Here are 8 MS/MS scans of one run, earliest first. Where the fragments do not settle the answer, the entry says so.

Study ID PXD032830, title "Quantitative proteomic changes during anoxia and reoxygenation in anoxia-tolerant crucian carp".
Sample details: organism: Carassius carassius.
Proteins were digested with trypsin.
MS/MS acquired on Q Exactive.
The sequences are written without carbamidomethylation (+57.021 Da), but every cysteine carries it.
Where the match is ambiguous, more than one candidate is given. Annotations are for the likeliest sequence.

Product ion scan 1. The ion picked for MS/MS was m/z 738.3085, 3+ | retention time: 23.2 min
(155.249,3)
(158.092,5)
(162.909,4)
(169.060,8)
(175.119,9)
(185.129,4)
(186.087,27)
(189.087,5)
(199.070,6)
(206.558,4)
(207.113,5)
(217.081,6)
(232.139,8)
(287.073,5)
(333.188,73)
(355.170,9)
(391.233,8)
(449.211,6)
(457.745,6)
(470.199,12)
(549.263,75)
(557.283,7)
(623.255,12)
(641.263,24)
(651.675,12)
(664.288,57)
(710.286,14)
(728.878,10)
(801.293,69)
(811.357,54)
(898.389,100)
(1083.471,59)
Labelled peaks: 898.389 is y8+, 549.263 is y5+, 333.188 is y3+, 801.293 is b9+, 1083.471 is y10+, 664.288 is y6+, 811.357 is y7+, 186.087 is int(GQ), 641.263 is b8+, 623.255 is b8-H2O+, 470.199 is b5+, 175.119 is y1+, 232.139 is y2+, 199.070 is int(SE-H2O), 217.081 is int(SE), 158.092 is y1-NH3+, 189.087 is b2+
Best match: STGHSGGGCISEGQSFDTDTGR (99%)
Modifications: only the fixed ones | Precursor error: -2.3 ppm | Matched intensity: 85%

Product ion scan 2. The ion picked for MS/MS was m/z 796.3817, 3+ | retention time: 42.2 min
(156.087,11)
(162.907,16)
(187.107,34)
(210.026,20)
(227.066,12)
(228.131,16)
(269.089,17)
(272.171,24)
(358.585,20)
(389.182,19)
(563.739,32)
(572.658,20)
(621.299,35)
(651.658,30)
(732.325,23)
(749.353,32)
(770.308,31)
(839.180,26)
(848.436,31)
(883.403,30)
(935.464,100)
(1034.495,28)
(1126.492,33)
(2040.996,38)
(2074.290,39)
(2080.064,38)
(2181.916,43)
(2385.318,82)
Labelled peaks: 935.464 is y8+, 621.299 is y5+, 187.107 is int(VS), 1126.492 is b9+, 563.739 is b9++, 749.353 is y6+, 770.308 is b6+, 848.436 is y7+, 883.403 is b7+, 732.325 is y6-NH3+, 389.182 is y3-NH3+
Best match: KMHDEEIQDVQVSVQSQQMK (90%)
Modifications: none | Precursor error: -1.0 ppm | Matched intensity: 46%

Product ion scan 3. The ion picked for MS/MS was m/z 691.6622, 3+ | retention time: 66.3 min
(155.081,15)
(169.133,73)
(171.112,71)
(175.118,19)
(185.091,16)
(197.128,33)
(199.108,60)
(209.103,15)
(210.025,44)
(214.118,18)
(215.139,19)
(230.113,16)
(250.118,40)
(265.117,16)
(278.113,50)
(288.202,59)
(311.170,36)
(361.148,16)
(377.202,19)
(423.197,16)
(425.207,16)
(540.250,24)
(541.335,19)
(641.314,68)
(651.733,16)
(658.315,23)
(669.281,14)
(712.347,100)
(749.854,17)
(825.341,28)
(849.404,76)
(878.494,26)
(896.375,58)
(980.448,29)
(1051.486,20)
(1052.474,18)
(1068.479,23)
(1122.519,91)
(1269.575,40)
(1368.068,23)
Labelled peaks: 712.347 is y6+, 1122.519 is y10+, 849.404 is y7+, 169.133 is int(PV-CO), 171.112 is a2+, 641.314 is y5+, 199.108 is b2+, 278.113 is int(NY), 250.118 is int(NY-CO), 1269.575 is y11+, 311.170 is int(PVN), 197.128 is int(PV), 980.448 is y8+, 658.315 is b6-H2O+, 1051.486 is y9+, 377.202 is y3+, 214.118 is int(VN), 749.854 is y13++, 230.113 is int(TQ), 265.117 is int(YT), 425.207 is y7++, 209.103 is int(HA)
Best match: TPVNYTQFAAMHATYTEK (99%)
Modifications: none | Precursor error: -1.2 ppm | Matched intensity: 67%

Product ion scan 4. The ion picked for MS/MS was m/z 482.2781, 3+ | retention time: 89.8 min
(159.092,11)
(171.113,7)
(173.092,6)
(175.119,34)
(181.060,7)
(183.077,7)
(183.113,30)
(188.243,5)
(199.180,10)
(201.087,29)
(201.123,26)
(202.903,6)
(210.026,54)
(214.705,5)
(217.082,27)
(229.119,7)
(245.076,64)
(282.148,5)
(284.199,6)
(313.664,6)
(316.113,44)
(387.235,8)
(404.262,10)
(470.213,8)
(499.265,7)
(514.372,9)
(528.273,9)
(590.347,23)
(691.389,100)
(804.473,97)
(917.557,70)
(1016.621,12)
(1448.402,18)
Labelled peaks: 691.389 is y5+, 804.473 is y6+, 917.557 is y7+, 245.076 is int(DE), 316.113 is int(DEA), 175.119 is y1+, 201.087 is int(EA), 217.082 is int(DE-CO), 201.123 is a2+, 590.347 is y4+, 1016.621 is y8+, 159.092 is imm W, 404.262 is y3+, 387.235 is y3-NH3+, 229.119 is b2+, 171.113 is int(AV), 183.077 is int(EA-H2O), 173.092 is int(EA-CO), 284.199 is int(AVL)
Best match: LDEAVLLTWTKR (75%) or LDEGILITWTKR (20%)

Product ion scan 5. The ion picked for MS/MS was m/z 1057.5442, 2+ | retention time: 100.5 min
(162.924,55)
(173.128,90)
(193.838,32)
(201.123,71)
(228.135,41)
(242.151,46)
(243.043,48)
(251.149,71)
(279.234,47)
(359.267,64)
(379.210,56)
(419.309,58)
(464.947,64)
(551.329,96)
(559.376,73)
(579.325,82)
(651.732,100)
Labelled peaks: 551.329 is a5+, 173.128 is a2+, 579.325 is b5+, 559.376 is y5+, 201.123 is b2+, 359.267 is y3+, 379.210 is int(LQH)
Best match: SILQHLGLDSTCDDSIIVK (60%)

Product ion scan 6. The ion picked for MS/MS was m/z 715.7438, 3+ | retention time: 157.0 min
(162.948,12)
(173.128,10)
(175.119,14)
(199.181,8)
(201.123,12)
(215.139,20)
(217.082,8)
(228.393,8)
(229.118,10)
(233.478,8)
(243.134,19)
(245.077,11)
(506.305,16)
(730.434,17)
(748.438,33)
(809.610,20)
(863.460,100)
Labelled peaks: 863.460 is y7+, 748.438 is y6+, 215.139 is a2+, 243.134 is b2+, 730.434 is y6-H2O+, 506.305 is y4+, 175.119 is y1+, 201.123 is int(SL), 245.077 is int(DE), 229.118 is int(VE), 173.128 is int(SL-CO), 217.082 is int(ES)
Best match: LELEKKVESLLDEIAFLR (90%)
Modifications: none | Precursor error: +0.1 ppm | Matched intensity: 83%

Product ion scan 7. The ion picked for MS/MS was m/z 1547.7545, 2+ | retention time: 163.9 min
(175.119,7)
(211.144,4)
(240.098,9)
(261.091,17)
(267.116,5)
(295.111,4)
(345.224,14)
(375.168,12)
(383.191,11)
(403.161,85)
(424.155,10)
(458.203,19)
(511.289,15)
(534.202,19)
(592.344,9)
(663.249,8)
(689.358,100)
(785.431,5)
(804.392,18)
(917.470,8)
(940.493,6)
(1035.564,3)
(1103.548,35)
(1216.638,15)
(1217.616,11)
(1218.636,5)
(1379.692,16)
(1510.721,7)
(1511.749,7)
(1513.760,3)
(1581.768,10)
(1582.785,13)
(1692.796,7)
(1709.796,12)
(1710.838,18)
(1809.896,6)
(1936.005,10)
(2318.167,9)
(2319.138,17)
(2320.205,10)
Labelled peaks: 689.358 is y7+, 1103.548 is y10+, 804.392 is y8+, 1379.692 is y12+, 1216.638 is y11+, 345.224 is y3+, 1582.785 is y14+ isotope, 1581.768 is y14+, 917.470 is y9+, 1510.721 is y13+, 1692.796 is y15-NH3+, 175.119 is y1+, 1513.760 is b13+
Best match: (pyro)-QMYLELPQGDKVQAMYIWIDGTGEGLR (90%)
Modifications: cyclisation to pyroglutamate on the N-terminus | Precursor error: +0.2 ppm | Matched intensity: 42%

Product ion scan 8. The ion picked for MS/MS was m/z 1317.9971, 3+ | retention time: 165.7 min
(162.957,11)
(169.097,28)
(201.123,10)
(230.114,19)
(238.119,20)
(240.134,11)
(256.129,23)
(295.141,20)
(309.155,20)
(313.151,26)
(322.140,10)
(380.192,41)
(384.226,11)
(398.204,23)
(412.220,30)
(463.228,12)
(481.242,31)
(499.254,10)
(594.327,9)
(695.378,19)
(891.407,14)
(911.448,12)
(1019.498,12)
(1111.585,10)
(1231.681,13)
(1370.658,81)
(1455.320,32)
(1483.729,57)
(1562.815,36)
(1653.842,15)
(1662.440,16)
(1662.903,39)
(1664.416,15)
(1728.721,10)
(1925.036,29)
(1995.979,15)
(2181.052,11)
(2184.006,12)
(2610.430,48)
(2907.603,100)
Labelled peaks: 1370.658 is y12+, 1483.729 is y13+, 380.192 is b5-H2O+, 481.242 is b6-H2O+, 169.097 is int(PA), 398.204 is b5+, 256.129 is b3+, 238.119 is b3-H2O+, 309.155 is b4-H2O+, 695.378 is b8-H2O+, 230.114 is int(TQ), 1653.842 is y15+, 1995.979 is y18+, 891.407 is y8+, 1019.498 is y9+, 911.448 is b10-H2O+, 240.134 is int(PAA), 201.123 is y2-NH3+, 499.254 is b6+
Best match: TGPAATTLTDVTQAESLIADNEVAVIGFFKDVESENAK (60%)